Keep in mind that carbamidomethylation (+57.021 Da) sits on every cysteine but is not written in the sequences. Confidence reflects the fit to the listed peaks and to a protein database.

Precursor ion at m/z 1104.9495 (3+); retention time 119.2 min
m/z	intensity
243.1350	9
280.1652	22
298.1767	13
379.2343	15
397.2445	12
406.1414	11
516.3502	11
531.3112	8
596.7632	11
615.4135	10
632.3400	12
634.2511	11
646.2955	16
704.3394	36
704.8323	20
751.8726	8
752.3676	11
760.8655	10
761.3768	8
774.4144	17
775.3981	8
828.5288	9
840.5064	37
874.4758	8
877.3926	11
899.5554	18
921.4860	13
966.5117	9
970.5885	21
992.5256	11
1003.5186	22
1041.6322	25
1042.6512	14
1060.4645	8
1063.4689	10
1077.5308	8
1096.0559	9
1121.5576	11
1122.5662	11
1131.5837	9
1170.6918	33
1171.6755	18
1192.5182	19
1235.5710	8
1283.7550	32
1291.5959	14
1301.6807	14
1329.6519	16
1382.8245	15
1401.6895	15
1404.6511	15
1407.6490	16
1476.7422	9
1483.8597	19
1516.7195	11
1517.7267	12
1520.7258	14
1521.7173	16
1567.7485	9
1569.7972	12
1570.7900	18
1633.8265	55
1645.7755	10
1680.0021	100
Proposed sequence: KIGM(+15.99)TQVFAENGDLIPVTVIEAAANVVLQKK
Assignment confidence: 99%
Mods: oxidation on M4 | Calculated monoisotopic mass: 3311.8163 Da | Precursor mass error: +3.1 ppm | Share of listed intensity explained: 58% | Cleavages seen: 17 of 30 | Protein: Large ribosomal subunit protein uL3 (rplC, A0ABN3ZFE3) | Species: Bacillus atrophaeus | Neutral mass: 3311.827 Da
Fragment ions:
* 280.1652 = PVT-H2O internal
* 298.1767 = PVT internal
* 397.2445 = PVTV internal
* 516.3502 = y4
* 615.4135 = y5
* 704.3394 = b13^2+
* 751.8726 = b14-H2O^2+
* 752.3676 = b14-NH3^2+
* 760.8655 = b14^2+
* 774.4144 = b7
* 828.5288 = y7
* 840.5064 = y16^2+
* 899.5554 = y8
* 921.4860 = b8
* 970.5885 = y9
* 992.5256 = b9
* 1041.6322 = y10
* 1121.5576 = b10
* 1122.5662 = b10 13C
* 1170.6918 = y11
* 1283.7550 = y12
* 1382.8245 = y13
* 1407.6490 = b13
* 1483.8597 = y14
* 1520.7258 = b14
* 1521.7173 = b14 13C
* 1633.8265 = b15
* 1680.0021 = y16

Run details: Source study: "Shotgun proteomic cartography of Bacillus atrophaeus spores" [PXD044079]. Biological source: Bacillus atrophaeus ATCC 9372. Spore proteins briefly migrated on SDS-PAGE, excised as a single band, trypsin digested, and analysed by LC-MS/MS on a Q Exactive HF. Protein digestion was performed with trypsin. Data were collected on Q Exactive HF.